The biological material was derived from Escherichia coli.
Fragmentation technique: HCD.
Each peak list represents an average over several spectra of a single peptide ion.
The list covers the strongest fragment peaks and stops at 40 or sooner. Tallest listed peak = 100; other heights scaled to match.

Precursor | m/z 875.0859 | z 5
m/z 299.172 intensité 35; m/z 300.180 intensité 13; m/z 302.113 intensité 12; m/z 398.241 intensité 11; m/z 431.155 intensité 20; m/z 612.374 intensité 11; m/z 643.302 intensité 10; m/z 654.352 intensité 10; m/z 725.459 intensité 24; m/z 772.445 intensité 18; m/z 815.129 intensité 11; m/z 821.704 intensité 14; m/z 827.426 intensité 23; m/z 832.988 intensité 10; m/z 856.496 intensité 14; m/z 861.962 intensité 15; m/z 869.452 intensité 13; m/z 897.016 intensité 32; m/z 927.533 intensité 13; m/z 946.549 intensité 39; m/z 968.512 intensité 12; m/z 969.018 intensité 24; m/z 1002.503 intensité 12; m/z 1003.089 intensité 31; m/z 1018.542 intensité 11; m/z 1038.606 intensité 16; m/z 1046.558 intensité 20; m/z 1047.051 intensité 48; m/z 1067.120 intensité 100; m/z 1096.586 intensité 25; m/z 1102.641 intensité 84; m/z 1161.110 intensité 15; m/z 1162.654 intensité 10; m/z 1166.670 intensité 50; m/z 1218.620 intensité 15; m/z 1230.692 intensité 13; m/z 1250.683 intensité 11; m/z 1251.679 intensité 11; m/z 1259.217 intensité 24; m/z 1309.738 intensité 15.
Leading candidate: AINVSDQVPAKTTLLMATGQQAGALVEALLVLRNHNLIMTR [good]
Calculated mass: 4370.3930 Da | Taxon: Escherichia coli | Residues whose order the peaks leave open: A1-N3, S5-V8, P9-A17, E27-R41
Fragment annotation:
m/z 299.172 intensité 35 b3; m/z 300.180 intensité 13 b3 isotope; m/z 302.113 intensité 12 unknown; m/z 398.241 intensité 11 b4; m/z 431.155 intensité 20 unknown; m/z 612.374 intensité 11 int. PAKTTL; m/z 643.302 intensité 10 unknown; m/z 654.352 intensité 10 b13-H2O++; m/z 725.459 intensité 24 unknown; m/z 772.445 intensité 18 unknown; m/z 815.129 intensité 11 unknown; m/z 821.704 intensité 14 unknown; m/z 827.426 intensité 23 b8; m/z 832.988 intensité 10 unknown; m/z 856.496 intensité 14 unknown; m/z 861.962 intensité 15 unknown; m/z 869.452 intensité 13 unknown; m/z 897.016 intensité 32 y15++; m/z 927.533 intensité 13 unknown; m/z 946.549 intensité 39 y16++; m/z 968.512 intensité 12 unknown; m/z 969.018 intensité 24 unknown; m/z 1002.503 intensité 12 unknown; m/z 1003.089 intensité 31 y17++; m/z 1018.542 intensité 11 unknown; m/z 1038.606 intensité 16 y18++; m/z 1046.558 intensité 20 unknown; m/z 1047.051 intensité 48 unknown; m/z 1067.120 intensité 100 y19++; m/z 1096.586 intensité 25 unknown; m/z 1102.641 intensité 84 y20++; m/z 1161.110 intensité 15 unknown; m/z 1162.654 intensité 10 unknown; m/z 1166.670 intensité 50 y21++; m/z 1218.620 intensité 15 unknown; m/z 1230.692 intensité 13 y22++; m/z 1250.683 intensité 11 y10-NH3; m/z 1251.679 intensité 11 y10-NH3 isotope; m/z 1259.217 intensité 24 y23++; m/z 1309.738 intensité 15 y24++.